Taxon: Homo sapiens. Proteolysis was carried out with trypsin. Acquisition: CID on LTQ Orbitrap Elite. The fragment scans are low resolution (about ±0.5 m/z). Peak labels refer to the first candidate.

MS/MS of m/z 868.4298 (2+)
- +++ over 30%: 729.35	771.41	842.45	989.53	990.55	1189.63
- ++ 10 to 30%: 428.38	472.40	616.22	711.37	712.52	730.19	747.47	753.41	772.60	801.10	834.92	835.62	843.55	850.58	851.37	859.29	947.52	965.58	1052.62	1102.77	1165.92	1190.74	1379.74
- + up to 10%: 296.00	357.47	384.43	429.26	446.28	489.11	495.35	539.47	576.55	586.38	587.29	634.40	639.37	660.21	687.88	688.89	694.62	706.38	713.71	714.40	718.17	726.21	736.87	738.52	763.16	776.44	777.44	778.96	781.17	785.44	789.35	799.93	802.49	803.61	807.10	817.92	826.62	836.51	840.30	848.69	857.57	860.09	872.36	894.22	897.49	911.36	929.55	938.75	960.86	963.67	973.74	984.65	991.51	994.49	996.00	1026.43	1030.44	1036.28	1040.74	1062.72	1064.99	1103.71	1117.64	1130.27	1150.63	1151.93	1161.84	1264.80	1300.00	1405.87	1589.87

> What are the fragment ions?
357.47 [y3], 428.38 [b5-H2O], 446.28 [b5], 472.40 [y4], 495.35 [y9++], 586.38 [y5], 616.22 [b7-H2O], 634.40 [b7], 714.40 [y6], 729.35 [b8-H2O], 730.19 [b8-H2O isotope], 747.47 [b8], 753.41 [y7-H2O], 771.41 [y7], 772.60 [y7 isotope], 789.35 [y15++], 842.45 [y8], 843.55 [y8 isotope], 859.29 [prec-H2O++], 947.52 [b10-H2O], 965.58 [b10], 989.53 [y9], 990.55 [y9 isotope], 1102.77 [y10], 1103.71 [y10 isotope], 1150.63 [b12], 1189.63 [y11], 1190.74 [y11 isotope], 1264.80 [b13], 1379.74 [b14], 1405.87 [y13], 1589.87 [b16]

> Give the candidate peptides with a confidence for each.
#1 SATADTSIFAGQNDPLK, very high

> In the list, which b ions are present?
b5, b7, b8, b10, b12, b13, b14 and b16.

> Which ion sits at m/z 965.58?
The ion b10 accounts for m/z 965.58: the first 10 residues (SATADTSIFA), charge 1+.